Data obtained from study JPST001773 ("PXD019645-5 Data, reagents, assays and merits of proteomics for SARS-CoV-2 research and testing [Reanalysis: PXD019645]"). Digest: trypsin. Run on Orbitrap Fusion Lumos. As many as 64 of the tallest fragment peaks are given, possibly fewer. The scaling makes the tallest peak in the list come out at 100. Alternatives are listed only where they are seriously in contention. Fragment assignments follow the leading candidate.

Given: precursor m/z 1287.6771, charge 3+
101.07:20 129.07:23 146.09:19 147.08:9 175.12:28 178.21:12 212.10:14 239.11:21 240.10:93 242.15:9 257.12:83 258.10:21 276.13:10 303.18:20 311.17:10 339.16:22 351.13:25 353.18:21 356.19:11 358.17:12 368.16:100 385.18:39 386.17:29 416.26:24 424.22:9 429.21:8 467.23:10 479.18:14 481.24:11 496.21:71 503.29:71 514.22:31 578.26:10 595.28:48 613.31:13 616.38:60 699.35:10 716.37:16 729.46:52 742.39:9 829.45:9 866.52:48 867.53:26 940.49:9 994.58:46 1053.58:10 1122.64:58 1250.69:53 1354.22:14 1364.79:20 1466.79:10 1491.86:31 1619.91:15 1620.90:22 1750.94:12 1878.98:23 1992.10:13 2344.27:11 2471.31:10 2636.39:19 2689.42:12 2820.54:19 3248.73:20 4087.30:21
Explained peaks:
101.07: immonium Q
175.12: y1
240.10: b2-H2O
242.15: int. QL
257.12: int. QQ
258.10: b2
276.13: int. FQ
303.18: y2
356.19: int. QQV
358.17: a3
368.16: b3-H2O
385.18: int. QQQ
386.17: b3
416.26: y3
429.21: int. ATQQ
496.21: b4-H2O
503.29: y4
514.22: b4
595.28: b5-H2O
616.38: y5
729.46: y6
866.52: y7
994.58: y8
1122.64: y9
1250.69: y10
1354.22: y22++
1491.86: y12
1619.91: y13
1750.94: y14
1878.98: y15
1992.10: y16
2344.27: y19-NH3
2471.31: y20-H2O
2636.39: y21
2689.42: y22-H2O
2820.54: y23
3248.73: y27
Proposed peptide: EQQQVATQQLAFQQQLLQMQQLQQQHLLSLQR
Match confidence: almost certain
Mods: none | Molecular formula: C166H274N52O52S | Error: -0.5 ppm | Intensity explained: 76% | Cleavages seen: 22 of 31 | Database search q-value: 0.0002 | Measured neutral mass: 3860.009 Da